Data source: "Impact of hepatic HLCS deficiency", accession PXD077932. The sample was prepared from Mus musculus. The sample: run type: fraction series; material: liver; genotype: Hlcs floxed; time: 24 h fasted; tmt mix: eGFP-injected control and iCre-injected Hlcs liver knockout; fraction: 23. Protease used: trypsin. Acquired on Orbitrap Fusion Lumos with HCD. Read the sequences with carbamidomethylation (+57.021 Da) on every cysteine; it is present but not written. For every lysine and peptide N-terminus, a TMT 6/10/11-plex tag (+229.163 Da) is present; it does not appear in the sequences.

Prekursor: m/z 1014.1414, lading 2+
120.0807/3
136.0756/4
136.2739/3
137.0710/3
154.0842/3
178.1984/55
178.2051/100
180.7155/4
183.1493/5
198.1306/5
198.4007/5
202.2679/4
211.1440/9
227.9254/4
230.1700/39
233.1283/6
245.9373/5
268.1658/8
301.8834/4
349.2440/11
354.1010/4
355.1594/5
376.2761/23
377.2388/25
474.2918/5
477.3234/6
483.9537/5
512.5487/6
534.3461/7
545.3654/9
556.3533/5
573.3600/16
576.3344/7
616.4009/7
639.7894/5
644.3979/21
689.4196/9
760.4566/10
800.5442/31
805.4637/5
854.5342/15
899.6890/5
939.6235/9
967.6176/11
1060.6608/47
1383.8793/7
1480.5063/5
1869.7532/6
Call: FPVAPLIPYPLITK (99%)
Mods: only the fixed ones | Calculated mass: 2026.2637 Da | Precursor mass error: +2.3 ppm | Backbone bonds with an ion: 9 of 13 | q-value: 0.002 | Source protein: RNA-binding protein 25 (Rbm25, B2RY56) | Protein positions: 247-260 | Organism: Mus musculus | Measured neutral mass: 2026.268 Da | Order not fixed by the main ion series: P5-L6, P8-Y9, P10-I12
Peak labels: 376.2761 -> y1+; 477.3234 -> y2+; 800.5442 -> y5+; 1060.6608 -> y7+; 1383.8793 -> y10+; 377.2388 -> b1+; 474.2918 -> b2+; 573.3600 -> b3+; 644.3979 -> b4+; 854.5342 -> b6+; 967.6176 -> b7+; 349.2440 -> a1+; 545.3654 -> a3+; 616.4009 -> a4+; 939.6235 -> a7+; 268.1658 -> int PVA; 120.0807 -> imm F; 136.0756 -> imm Y; 230.1700 -> intact tag